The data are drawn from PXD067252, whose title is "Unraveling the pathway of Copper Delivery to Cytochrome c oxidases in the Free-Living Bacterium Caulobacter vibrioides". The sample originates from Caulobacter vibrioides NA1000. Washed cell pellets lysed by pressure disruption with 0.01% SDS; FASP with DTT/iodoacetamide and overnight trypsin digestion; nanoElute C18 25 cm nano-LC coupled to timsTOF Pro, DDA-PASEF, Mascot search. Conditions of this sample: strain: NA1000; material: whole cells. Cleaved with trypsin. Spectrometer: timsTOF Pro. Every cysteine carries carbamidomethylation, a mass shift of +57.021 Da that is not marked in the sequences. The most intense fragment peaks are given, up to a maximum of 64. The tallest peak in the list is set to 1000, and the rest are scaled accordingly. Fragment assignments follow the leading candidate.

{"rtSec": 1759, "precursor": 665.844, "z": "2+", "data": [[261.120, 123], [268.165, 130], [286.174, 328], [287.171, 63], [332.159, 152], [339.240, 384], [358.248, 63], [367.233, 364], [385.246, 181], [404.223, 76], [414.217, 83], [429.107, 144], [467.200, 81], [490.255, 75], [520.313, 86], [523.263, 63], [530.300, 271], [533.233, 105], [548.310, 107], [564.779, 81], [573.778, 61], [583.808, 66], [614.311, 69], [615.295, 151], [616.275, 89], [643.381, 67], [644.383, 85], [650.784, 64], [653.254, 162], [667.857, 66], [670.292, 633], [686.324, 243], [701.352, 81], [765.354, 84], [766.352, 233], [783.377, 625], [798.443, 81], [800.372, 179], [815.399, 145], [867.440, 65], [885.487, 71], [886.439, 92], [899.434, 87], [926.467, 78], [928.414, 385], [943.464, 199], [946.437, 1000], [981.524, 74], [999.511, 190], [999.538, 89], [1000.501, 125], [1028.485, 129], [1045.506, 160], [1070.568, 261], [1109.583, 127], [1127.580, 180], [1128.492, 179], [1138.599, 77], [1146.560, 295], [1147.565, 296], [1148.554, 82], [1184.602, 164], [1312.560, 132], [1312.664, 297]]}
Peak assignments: y_3 at 261.12, b_3-H2O at 268.17, b_3 at 286.17, y_4 at 332.16, b_4-H2O at 367.23, b_4 at 385.25, internal YIH at 414.22, a_5 at 520.31, y_10²⁺ at 523.26, b_5-H2O at 530.30, y_6 at 533.23, b_5 at 548.31, y_11-H2O²⁺ at 564.78, y_11²⁺ at 573.78, b_12-H2O²⁺ at 583.81, b_6-H2O at 643.38, y_7-NH3 at 653.25, y_7 at 670.29, y_8-H2O at 765.35, y_8-NH3 at 766.35, y_8 at 783.38, b_7 at 798.44, b_8 at 885.49, y_9-H2O at 928.41, y_9 at 946.44, b_9-H2O at 981.52, b_9 at 999.54, y_10-NH3 at 1028.49, y_10 at 1045.51, b_10 at 1070.57, b_11-H2O at 1109.58, b_11 at 1127.58, y_11 at 1146.56, y_11 13C at 1147.57, b_12 at 1184.60
Best candidate: ALTVYIHSNAGGQ
Estimated probability: 99%
Matched intensity: 67%; Source protein: Cbb3-type cytochrome c oxidase subunit (ccoP, A0A0H3C806); Position in protein: 276-288; Species: Caulobacter vibrioides; Measured neutral mass: 1329.673 Da; Order taken from the database: A1-L2